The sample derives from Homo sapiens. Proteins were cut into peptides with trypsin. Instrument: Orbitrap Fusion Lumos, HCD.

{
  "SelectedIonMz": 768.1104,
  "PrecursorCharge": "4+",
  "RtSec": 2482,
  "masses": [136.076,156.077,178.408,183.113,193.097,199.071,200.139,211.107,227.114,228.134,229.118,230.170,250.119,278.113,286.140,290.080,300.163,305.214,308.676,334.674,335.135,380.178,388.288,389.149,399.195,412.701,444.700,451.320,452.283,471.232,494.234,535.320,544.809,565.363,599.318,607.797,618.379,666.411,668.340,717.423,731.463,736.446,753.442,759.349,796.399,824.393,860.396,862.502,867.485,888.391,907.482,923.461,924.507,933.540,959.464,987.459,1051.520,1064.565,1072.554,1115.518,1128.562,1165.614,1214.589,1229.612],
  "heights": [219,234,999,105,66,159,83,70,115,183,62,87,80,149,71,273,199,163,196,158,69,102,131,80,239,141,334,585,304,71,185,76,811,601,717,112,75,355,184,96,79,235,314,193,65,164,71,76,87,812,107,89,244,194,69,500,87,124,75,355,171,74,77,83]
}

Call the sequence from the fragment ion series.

Taking the precursor at m/z 768.1104 with its charge of 4+, we get a neutral mass of 3068.412 Da.

Here is the y series, read from the C-terminus and starting from water plus a proton (19.018):
y1 451.320: +432.302 = K(+304.21)
y2 565.363: +114.043 = N
y3 666.411: +101.048 = T
y4 753.442: +87.031 = S
y5 867.485: +114.043 = N
y6 924.507: +57.022 = G
y8 1128.562: +204.055 = perhaps G + M(+15.99) (order unknown)
y9 1229.612: +101.050 = T
From the last y ion to the intact peptide (MH+): 1839.81 = a gap of unknown composition

From a start of one proton (1.007), the b ions read from the N-terminal end:
b1 452.283: +451.276 = F with the terminal +304.21
b2 599.318: +147.035 = M(+15.99)
b3 759.349: +160.031 = C(+57.02)
b4 888.391: +129.042 = E
b5 987.459: +99.068 = V
b6 1115.518: +128.059 = Q
b7 1214.589: +99.071 = V

From b 1214.589, y 1229.612 and the neutral mass: 626.23 = a gap of unknown composition

Sequence with mass gaps: (+304.21)-FM(+15.99)C(+57.02)EVQV<gap 626.23>T<gap 204.055>GNSTNK(+304.21).

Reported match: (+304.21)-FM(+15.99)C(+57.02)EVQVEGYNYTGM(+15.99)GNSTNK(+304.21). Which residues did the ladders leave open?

- EGYNY: calculated 626.234, observed 626.23
- GM(+15.99): calculated 204.057, observed 204.055
Peptide mass: 3068.417 Da (calculated).

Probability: 0.99
Fragment matches: 136.076 is immonium Y, 200.139 is VQ-CO internal, 211.107 is EV-H2O internal, 228.134 is VQ internal, 229.118 is EV internal, 250.119 is YN-CO internal, 278.113 is YN internal, 286.140 is VEG internal, 290.080 is C(+57.02)E internal, 305.214 is intact tag, 335.135 is GYN internal, 389.149 is C(+57.02)EV internal, 451.320 is y1, 452.283 is b1, 535.320 is b2-CH4SO, 565.363 is y2, 599.318 is b2, 666.411 is y3, 753.442 is y4, 759.349 is b3, 824.393 is b4-CH4SO, 860.396 is a4, 867.485 is y5, 888.391 is b4, 907.482 is y6-NH3, 923.461 is b5-CH4SO, 924.507 is y6, 959.464 is a5, 987.459 is b5, 1051.520 is b6-CH4SO, 1064.565 is y8-CH4SO, 1115.518 is b6, 1128.562 is y8, 1165.614 is y9-CH4SO, 1214.589 is b7, 1229.612 is y9